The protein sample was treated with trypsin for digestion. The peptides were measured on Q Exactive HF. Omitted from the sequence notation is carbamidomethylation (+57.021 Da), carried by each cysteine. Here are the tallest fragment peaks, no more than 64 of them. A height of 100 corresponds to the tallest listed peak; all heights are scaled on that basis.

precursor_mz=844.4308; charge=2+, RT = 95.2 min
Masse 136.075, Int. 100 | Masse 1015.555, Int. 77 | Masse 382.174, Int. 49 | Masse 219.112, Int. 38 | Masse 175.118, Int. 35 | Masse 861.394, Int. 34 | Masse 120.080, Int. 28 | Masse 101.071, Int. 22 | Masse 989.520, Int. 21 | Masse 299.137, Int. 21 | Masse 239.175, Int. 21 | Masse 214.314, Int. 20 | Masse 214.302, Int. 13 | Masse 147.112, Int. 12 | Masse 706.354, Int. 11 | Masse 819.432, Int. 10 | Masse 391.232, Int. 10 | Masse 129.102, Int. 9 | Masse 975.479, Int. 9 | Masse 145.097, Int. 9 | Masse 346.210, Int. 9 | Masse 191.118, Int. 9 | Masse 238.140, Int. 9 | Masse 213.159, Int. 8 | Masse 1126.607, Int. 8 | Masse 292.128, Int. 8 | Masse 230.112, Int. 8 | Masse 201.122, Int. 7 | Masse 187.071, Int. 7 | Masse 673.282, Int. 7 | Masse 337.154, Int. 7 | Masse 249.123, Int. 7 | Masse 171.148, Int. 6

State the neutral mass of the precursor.
In daltons, 1686.847, from (m/z − 1.00728) × 2.

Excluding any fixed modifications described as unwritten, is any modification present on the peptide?
None to report.

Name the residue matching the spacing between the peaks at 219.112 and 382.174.
The residue matching the gap of 163.062 is tyrosine (Y), residue mass 163.063.

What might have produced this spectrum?
AFYYQPVLCTVQAK [99%]

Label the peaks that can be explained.
101.071 -> Q immonium; 120.080 -> F immonium; 129.102 -> y1-H2O; 136.075 -> Y immonium; 147.112 -> y1; 191.118 -> a2; 201.122 -> y2-NH3; 213.159 -> internal VL; 219.112 -> b2; 292.128 -> internal YQ; 346.210 -> y3; 382.174 -> b3; 706.354 -> y6; 819.432 -> y7; 1015.555 -> y9

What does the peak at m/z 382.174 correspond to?
The peak at m/z 382.174 is assigned to b3, which represents the first 3 residues (AFY), charge 1+.

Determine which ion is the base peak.
The ion Y immonium accounts for m/z 136.075: the immonium ion of tyrosine.